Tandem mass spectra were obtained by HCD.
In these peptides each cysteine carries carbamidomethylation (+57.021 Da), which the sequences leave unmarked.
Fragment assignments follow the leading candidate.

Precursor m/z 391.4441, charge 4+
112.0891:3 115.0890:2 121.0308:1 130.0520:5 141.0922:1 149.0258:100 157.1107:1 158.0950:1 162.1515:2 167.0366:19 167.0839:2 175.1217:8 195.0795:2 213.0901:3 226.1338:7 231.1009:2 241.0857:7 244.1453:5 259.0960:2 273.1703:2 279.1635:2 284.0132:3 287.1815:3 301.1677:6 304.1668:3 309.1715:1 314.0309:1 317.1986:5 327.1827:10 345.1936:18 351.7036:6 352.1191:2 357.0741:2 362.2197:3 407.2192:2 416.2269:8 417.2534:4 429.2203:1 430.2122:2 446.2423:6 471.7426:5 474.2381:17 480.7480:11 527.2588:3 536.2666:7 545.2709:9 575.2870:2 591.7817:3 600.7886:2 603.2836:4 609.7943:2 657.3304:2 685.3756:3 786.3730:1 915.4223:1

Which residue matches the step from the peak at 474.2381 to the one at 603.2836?
The peaks are 129.0455 apart, matching glutamate (E) with residue mass 129.0426.

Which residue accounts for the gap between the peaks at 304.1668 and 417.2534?
Measured gap 113.0866 versus residue mass 113.0841: a match to leucine or isoleucine (L/I).

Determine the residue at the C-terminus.
R (arginine).

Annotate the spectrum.
| m/z | ion |
|---|---|
| 175.1217 | y1 +R |
| 304.1668 | y2 +E |
| 417.2534 | y3 +L |
| 287.1815 | y4++ +R |
| 351.7036 | y5++ +E |
| 416.2269 | y6++ +E |
| 480.7480 | y7++ +E |
| 545.2709 | y8++ +E |
| 609.7943 | y9++ +E |
| 244.1453 | b2 +RS |
| 345.1936 | b3 +T |
| 474.2381 | b4 +E |
| 603.2836 | b5 +E |
| 157.1107 | y1-H2O |
| 158.0950 | y1-NH3 |
| 685.3756 | y5-NH3 |
| 407.2192 | y6-H2O++ |
| 471.7426 | y7-H2O++ |
| 536.2666 | y8-H2O++ |
| 600.7886 | y9-H2O++ |
| 226.1338 | b2-H2O |
| 327.1827 | b3-H2O |
| 317.1986 | a3 |
| 446.2423 | a4 |
| 575.2870 | a5 |
| 213.0901 | int TE-H2O |
| 231.1009 | int TE |
| 241.0857 | int EE-H2O |
| 259.0960 | int EE |
| 112.0891 | imm R-NH3 |

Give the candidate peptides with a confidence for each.
RSTEEEEERLER (prob. 99%)

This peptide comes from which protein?
Carnosine N-methyltransferase (CARNMT1, Q8N4J0), residues 52 to 63.

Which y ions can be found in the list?
y1, y2, y3, y4, y5, y6, y7, y8 and y9.

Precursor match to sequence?
With a calculated m/z of 391.4406, the error comes to +9.0 ppm.

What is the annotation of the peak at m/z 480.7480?
m/z 480.7480: y7++, the last 7 residues (EEERLER), charge 2+.